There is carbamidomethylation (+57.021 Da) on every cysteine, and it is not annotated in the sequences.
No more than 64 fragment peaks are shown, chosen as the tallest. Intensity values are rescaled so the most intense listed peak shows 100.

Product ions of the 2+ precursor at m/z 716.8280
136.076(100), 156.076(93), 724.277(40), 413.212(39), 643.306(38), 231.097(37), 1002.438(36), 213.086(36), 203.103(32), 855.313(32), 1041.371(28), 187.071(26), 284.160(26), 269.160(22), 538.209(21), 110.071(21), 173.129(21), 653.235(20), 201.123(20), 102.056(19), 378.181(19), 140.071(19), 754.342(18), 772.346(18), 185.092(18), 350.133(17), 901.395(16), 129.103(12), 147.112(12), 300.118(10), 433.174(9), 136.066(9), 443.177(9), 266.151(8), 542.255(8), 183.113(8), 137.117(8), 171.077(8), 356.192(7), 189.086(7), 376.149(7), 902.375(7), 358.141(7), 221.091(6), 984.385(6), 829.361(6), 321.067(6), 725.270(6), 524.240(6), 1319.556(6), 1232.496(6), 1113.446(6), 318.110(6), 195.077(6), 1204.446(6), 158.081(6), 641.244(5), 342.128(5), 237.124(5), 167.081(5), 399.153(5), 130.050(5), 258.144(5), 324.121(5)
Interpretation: ISTETEETEGSLH
Match probability: 0.99
Alternative assignments: nothing close
PTMs: none; Elemental formula: C58H93N15O27; Calculated mass: 1431.6365 Da; Error: +3.4 ppm; From protein: Ubiquitin carboxyl-terminal hydrolase 15 (USP15, Q9Y4E8); Neutral mass: 1431.641 Da; Residues whose order the peaks leave open: T3-E4
Annotation:
- y1, 156.076
- y4, 413.212
- y6, 643.306
- y9, 1002.438
- b3-H2O, 284.160
- y2, 269.160
- imm H, 110.071
- a2, 173.129
- b2, 201.123
- imm E, 102.056
- y7-H2O, 754.342
- y7, 772.346
- y8, 901.395
- y5, 542.255
- b2-H2O, 183.113
- y3, 356.192
- y5-H2O, 524.240
- y12, 1319.556
- int. GSL, 258.144

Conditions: Biological source: Homo sapiens. MS2 fragmentation method: HCD.